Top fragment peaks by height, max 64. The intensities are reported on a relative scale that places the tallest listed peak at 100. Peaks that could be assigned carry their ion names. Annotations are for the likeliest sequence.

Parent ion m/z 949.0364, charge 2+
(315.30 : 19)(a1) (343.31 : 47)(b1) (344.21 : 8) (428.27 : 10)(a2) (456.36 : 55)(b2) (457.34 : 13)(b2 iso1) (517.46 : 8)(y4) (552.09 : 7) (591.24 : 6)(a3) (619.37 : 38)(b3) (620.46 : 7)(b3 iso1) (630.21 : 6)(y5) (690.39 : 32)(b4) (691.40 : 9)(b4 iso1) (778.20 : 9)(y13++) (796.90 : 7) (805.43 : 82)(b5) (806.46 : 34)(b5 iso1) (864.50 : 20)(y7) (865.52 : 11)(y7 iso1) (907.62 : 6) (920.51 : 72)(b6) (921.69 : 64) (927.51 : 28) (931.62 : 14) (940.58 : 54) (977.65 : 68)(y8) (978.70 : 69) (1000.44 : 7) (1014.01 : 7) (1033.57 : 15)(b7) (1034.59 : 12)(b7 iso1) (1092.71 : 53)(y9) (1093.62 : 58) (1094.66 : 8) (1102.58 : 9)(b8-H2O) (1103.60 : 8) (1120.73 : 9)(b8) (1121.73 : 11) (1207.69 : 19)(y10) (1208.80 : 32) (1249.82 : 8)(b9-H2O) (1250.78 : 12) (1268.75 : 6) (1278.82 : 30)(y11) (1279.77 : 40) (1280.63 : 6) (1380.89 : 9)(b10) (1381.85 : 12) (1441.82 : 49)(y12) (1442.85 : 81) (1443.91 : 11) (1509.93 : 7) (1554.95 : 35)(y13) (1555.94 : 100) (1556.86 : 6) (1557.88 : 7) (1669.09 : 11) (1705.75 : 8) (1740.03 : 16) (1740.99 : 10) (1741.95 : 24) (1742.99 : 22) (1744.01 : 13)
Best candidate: (+229.16)-IIYADDLSFLQTLR
Probability correct: 0.99
PTMs: a TMT 6/10/11-plex tag on the N-terminus
Chemical formula: C85[13C]4H142N19[15N]O25
Calculated mass: 1896.0560 Da
Explained intensity: 50%
Precursor neutral mass: 1896.058 Da

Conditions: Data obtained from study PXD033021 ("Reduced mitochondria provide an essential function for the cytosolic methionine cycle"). Species sampled: Paratrimastix pyriformis. Sample conditions: material: cells; tmt channels: differential centrifugation subcellular fractions (LOPIT). Digest: trypsin. The instrument in this experiment was Orbitrap Fusion; ions were fragmented by CID. Fragment tolerance: 0.5 m/z.